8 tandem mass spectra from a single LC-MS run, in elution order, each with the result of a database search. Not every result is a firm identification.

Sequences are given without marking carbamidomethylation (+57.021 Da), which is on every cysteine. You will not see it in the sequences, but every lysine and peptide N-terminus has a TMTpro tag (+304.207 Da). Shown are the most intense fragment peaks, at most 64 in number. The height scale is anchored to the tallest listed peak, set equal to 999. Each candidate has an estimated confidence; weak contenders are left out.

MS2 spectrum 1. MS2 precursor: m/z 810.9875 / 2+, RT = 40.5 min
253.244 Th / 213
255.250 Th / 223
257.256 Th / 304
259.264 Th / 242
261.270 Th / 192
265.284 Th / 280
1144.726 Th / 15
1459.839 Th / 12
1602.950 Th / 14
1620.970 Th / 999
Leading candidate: GDSSSKK (tentative)
Identified fragments: y5 (1144.726) | precursor (1620.970)

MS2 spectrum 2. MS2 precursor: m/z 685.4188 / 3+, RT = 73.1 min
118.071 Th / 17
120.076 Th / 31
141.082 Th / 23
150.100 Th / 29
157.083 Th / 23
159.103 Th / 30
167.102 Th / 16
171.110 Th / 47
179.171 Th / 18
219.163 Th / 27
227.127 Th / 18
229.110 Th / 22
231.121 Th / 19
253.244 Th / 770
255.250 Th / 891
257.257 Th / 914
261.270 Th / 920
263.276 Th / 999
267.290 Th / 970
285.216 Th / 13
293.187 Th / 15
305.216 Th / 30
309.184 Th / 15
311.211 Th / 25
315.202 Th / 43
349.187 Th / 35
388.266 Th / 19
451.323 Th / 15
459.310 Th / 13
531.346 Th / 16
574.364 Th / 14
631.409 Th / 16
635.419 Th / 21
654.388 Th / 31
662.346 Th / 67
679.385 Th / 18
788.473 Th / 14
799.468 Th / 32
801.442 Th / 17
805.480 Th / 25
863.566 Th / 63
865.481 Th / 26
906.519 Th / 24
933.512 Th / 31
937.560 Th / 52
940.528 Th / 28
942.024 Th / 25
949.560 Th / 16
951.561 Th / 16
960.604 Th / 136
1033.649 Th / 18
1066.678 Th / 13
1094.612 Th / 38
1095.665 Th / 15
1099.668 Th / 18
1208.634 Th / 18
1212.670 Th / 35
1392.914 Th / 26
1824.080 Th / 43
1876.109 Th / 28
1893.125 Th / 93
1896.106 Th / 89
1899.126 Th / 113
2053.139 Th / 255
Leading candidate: NQDKPPTLTK (good)
Identified fragments: y1 (451.323) | y5 (863.566) | y6 (960.604) | y7 (1392.914) | b3 (662.346) | tag ion (305.216)

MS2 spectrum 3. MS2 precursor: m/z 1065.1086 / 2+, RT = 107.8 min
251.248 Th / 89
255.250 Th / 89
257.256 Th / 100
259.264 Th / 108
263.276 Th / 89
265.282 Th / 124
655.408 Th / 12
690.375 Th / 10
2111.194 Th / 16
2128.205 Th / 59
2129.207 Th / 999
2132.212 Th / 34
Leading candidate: QQEPVTSTSLVFGK (tentative)
Identified fragments: y3 (655.408) | b3 (690.375) | precursor (2129.207)

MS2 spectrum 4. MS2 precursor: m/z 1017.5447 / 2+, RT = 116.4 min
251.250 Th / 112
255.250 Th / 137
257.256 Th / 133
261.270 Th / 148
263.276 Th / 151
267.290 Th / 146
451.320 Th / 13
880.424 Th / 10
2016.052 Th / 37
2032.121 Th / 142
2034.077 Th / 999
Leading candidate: LSEMDSFNNQLK (tentative)
Identified fragments: y1 (451.320) | b5 (880.424) | precursor (2034.077)

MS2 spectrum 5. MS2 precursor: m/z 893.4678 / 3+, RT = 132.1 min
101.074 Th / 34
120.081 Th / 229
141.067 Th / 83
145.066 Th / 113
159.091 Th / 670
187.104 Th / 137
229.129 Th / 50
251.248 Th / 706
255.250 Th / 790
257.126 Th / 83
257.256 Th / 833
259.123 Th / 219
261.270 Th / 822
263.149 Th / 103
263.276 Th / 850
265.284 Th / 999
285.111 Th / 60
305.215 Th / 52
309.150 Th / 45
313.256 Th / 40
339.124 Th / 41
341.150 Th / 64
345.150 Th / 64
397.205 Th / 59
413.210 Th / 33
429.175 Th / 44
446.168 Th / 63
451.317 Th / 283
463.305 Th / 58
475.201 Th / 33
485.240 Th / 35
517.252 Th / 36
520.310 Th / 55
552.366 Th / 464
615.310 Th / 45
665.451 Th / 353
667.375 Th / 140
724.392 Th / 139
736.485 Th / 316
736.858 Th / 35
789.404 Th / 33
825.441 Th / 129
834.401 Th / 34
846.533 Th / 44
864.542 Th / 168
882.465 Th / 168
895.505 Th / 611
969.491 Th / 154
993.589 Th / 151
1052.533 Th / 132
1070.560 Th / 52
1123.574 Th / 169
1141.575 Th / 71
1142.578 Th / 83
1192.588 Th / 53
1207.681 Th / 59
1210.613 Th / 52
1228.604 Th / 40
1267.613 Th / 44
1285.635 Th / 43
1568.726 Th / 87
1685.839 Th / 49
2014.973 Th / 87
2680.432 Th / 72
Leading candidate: GTGFGTGSTASGWDVEQALTK (firm)
Identified fragments: y1 (451.317) | y2 (552.366) | y3 (665.451) | y4 (736.485) | y5 (864.542) | y6 (993.589) | y8 (1207.681) | b3 (520.310) | b4 (667.375) | b5 (724.392) | b6 (825.441) | b7 (882.465) | b8 (969.491) | b9 (1070.560) | b10 (1141.575) | b11 (1228.604) | b12 (1285.635) | y5-H2O (846.533) | b9-H2O (1052.533) | b10-H2O (1123.574) | b11-H2O (1210.613) | b12-H2O (1267.613) | b14-H2O (1568.726) | internal SGWD (446.168) | F immonium (120.081) | W immonium (159.091) | tag ion (305.215) | b10 13C (1142.578)

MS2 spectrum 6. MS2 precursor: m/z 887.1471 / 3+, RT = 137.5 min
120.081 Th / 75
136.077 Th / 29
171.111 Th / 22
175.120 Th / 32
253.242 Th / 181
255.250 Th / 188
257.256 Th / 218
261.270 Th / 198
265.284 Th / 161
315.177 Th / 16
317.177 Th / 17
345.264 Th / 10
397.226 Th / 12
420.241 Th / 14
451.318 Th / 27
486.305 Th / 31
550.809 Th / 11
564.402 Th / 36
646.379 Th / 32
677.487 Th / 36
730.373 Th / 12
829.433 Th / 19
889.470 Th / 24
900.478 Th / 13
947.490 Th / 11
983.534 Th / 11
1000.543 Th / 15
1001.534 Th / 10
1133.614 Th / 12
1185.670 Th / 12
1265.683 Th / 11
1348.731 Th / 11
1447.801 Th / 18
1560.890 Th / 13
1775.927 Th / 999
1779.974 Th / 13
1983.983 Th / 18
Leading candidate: LNNPSSTVFTEDCNVLLK (tentative)
Identified fragments: y1 (451.318) | y2 (564.402) | y3 (677.487) | b3 (646.379) | b6-NH3 (900.478) | b7-H2O (1000.543) | b7-NH3 (1001.534) | b10-NH3 (1348.731) | F immonium (120.081)

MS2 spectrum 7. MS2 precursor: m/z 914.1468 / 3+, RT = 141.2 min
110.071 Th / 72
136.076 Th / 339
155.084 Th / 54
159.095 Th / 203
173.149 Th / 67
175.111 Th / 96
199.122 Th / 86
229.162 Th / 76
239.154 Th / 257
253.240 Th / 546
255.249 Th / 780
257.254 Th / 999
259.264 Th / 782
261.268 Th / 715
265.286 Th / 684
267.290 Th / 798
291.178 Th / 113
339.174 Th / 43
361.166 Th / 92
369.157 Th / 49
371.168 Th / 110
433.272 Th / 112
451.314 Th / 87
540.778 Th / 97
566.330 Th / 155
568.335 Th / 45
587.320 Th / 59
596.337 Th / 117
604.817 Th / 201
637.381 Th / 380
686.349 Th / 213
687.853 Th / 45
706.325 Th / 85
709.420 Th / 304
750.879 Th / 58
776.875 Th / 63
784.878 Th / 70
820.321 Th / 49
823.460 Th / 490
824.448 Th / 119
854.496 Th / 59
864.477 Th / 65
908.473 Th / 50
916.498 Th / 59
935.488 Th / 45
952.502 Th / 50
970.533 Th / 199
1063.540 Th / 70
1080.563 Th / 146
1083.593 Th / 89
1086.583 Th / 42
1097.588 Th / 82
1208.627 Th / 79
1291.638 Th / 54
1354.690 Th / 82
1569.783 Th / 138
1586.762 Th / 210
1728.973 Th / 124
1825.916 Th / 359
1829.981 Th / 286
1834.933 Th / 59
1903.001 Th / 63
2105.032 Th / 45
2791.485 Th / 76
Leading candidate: QYLDQQQYQSALFWADK (firm)
Identified fragments: y1 (451.314) | y3 (637.381) | y4 (823.460) | y5 (970.533) | b1 (433.272) | b2 (596.337) | b3 (709.420) | b4 (824.448) | b5 (952.502) | b6 (1080.563) | b7 (1208.627) | b10 (1586.762) | b5-NH3 (935.488) | b6-NH3 (1063.540) | a2 (568.335) | precursor-NH3+++ (908.473) | Y immonium (136.076)

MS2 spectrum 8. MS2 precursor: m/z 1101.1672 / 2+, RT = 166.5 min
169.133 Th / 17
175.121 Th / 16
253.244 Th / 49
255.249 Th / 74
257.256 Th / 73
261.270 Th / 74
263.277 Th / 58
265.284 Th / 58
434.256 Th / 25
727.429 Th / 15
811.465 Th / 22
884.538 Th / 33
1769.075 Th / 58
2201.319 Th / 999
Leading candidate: EPPVLQPLVLPPELSIR (good)
Identified fragments: y1 (175.121) | y7 (811.465) | y16++ (884.538) | b1 (434.256) | b4 (727.429) | precursor (2201.319)

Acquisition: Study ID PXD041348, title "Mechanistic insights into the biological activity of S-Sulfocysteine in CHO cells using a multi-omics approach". The analysed material came from Cricetulus griseus. The protease used was trypsin. Instrument of acquisition: timsTOF Pro.